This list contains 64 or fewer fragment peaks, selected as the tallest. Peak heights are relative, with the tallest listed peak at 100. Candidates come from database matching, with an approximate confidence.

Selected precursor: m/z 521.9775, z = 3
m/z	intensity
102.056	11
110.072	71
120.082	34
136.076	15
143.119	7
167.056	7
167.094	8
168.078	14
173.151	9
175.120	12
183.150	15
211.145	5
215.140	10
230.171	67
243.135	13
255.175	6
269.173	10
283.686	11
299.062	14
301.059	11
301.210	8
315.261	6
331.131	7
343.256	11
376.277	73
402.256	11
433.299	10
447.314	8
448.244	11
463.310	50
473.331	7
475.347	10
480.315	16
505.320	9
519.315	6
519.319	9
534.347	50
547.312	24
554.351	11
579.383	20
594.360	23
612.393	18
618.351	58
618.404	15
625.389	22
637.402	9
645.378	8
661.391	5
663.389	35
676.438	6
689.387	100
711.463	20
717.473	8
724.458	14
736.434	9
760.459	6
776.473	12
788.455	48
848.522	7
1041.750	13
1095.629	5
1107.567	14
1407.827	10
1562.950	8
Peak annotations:
  376.277 y1
  463.310 y2
  534.347 y3
  663.389 y4
  776.473 y5
  301.210 b1
  448.244 b2
  547.312 b3
  618.351 b4
  689.387 b5
  788.455 b6
  645.378 y4-18
  554.351 b4-64
  625.389 b5-64
  724.458 b6-64
  519.315 a3
  661.391 a5
  760.459 a6
  215.140 LE-28 internal
  243.135 LE internal
  102.056 immonium E
  230.171 whole tag
Best candidate: (tmt)-AM(ox)VAAVLEASK(tmt) [0.99]
Modified residues: a TMT 6/10/11-plex tag on the N-terminus, oxidation on M2 and a TMT 6/10/11-plex tag on K11
Chemical formula: C63[13C]8H124N14[15N]2O20S
Calculated monoisotopic mass: 1562.9108 Da
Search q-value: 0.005
From protein: ABC-type transporter, periplasmic component: NitT family (H16_A0359, Q0KER1)
Protein positions: 284-294
Organism: Cupriavidus necator
Precursor neutral mass: 1562.911 Da
Stretches of unproven order: none

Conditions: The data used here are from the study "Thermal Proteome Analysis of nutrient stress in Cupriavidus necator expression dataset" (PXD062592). The origin of the sample is Cupriavidus necator H16. The sample: strain: H16; material: cells. The sample was digested using trypsin. Instrument = Q Exactive. Fragment peaks have been charge-reduced to 1+ wherever their charge could be determined.